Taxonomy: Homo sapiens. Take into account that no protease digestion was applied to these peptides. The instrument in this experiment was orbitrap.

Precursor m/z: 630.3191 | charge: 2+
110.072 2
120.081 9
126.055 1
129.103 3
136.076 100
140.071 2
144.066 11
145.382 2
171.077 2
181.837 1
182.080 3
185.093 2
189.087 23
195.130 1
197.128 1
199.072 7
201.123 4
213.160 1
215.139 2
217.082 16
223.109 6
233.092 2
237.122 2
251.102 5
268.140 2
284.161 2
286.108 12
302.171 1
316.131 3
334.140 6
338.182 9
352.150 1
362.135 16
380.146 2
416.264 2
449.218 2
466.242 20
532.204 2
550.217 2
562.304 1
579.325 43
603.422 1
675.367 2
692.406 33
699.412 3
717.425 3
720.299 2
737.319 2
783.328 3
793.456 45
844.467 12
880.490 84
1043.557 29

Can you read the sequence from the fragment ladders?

The uncharged mass of the precursor at m/z 630.3191 (2+) is 1258.624 Da.

We read the y series from the C-terminus, starting from water plus a proton (19.018):
y1 182.080: +163.062 = Y
y2 338.182: +156.102 = R
y3 466.242: +128.060 = Q
y4 579.325: +113.083 = L/I
y5 692.406: +113.081 = L/I
y6 793.456: +101.050 = T
y7 880.490: +87.034 = S
y8 1043.557: +163.067 = Y
From: last y ion; to: whole peptide (MH+); difference: 216.07 = a mass that would fit C + L/I, or D + T, or E + S

b ladder, starting at 1.007 for a proton, read from the N-terminus:
b2 217.082: +216.075 = a mass that would fit C + L/I, or D + T, or E + S
b3 380.146: +163.064 = Y

So far the sequence reads [216.075 Da]YSTLLQRY, with masses in place of the unread parts. Mass does not tell L from I, so L stands for either.

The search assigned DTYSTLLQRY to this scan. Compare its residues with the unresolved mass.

216.075: DT, 216.075 by calculation
Total: 1258.619 Da calculated, 1258.624 Da from the precursor.

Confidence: high
Ion assignments:
y1: 182.08
y2: 338.18
y3: 466.24
y4: 579.33
y5: 692.41
y6: 793.46
y7: 880.49
y8: 1043.56
b2: 217.08
b3: 380.15
y3-NH3: 449.22
y4-NH3: 562.30
b2-H2O: 199.07
b3-H2O: 362.14
b5-H2O: 550.22
a2: 189.09
a3: 352.15
int(TL-H2O): 197.13
int(TL): 215.14
int(YS-CO): 223.11
int(YS-H2O): 233.09
int(YS): 251.10
int(STL-H2O): 284.16
int(STL): 302.17
Imm-Y: 136.08